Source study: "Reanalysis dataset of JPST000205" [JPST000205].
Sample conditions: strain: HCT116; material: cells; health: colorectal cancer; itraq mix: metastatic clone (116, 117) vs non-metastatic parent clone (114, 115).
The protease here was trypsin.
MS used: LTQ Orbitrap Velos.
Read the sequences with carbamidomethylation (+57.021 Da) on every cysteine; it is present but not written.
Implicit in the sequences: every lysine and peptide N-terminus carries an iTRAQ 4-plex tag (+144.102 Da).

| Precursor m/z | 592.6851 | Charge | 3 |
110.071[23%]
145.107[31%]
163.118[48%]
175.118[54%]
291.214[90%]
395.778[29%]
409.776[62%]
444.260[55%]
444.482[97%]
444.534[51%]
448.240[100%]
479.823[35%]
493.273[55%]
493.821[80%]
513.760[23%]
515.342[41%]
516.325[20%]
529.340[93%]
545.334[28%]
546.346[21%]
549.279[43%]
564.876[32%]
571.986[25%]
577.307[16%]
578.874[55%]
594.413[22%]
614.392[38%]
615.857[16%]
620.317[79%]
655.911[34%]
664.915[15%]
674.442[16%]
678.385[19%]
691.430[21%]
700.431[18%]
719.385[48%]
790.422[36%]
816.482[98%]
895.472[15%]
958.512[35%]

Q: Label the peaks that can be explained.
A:
175.118	y(1) +R
549.279	y(5)
620.317	y(6) +A
719.385	y(7) +V
790.422	y(8) +A
958.512	y(10) +PA
615.857	y(11)^2 +K
546.346	b(2) +KE
409.776	b(3)^2 +K
493.821	b(5)^2 +PA
529.340	b(6)^2 +A
578.874	b(7)^2 +V
614.392	b(8)^2 +A
664.915	b(9)^2 +T
700.431	b(10)^2 +A
655.911	b(9)-18^2
691.430	b(10)-18^2
145.107	intact tag

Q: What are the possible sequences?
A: KEKPAAVATAMAR (0.99)

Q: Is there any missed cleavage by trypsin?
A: 1 left uncut: after K1.

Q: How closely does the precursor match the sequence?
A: The calculated m/z comes out at 592.6890, for an error of -6.6 ppm.